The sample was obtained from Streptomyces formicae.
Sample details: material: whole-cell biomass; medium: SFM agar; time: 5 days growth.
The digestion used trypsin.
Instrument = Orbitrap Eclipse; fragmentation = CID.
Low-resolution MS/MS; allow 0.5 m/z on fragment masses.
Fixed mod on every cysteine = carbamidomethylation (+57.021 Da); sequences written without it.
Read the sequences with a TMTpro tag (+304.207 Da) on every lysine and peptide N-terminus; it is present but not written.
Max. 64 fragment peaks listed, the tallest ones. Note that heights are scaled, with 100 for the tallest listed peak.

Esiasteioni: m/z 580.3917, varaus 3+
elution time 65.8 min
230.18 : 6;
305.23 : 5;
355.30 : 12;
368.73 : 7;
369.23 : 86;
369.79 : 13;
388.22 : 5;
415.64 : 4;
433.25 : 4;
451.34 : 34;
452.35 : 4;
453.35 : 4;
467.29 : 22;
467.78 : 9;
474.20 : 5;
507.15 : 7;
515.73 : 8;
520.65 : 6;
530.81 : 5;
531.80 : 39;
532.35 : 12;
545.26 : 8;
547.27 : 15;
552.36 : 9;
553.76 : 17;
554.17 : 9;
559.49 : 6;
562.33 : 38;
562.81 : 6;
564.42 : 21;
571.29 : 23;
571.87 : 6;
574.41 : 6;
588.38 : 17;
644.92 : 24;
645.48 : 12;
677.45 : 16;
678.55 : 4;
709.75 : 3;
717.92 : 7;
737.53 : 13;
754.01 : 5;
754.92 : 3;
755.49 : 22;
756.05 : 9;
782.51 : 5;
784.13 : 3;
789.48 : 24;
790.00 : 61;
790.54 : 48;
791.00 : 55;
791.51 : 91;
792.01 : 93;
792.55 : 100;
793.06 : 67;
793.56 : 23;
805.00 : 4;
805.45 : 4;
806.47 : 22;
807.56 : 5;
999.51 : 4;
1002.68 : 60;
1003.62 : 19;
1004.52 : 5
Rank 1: KPVEILK (prob. 0.50); or KPVELLK (prob. 0.50)
I/L variants: identical fragment masses.
Measured neutral mass: 1738.153 Da
Marked peaks (first sequence): y1 = 451.34, y2 = 564.42, y3 = 677.45, y4 = 806.47, y6 = 1002.68, b1 = 737.53, b1^2 = 369.23, b3^2 = 467.29, b4^2 = 531.80, b5^2 = 588.38, b6^2 = 644.92, y4-NH3 = 789.48, y1 isotope = 452.35, y3 isotope = 678.55, y4 isotope = 807.56, y6 isotope = 1003.62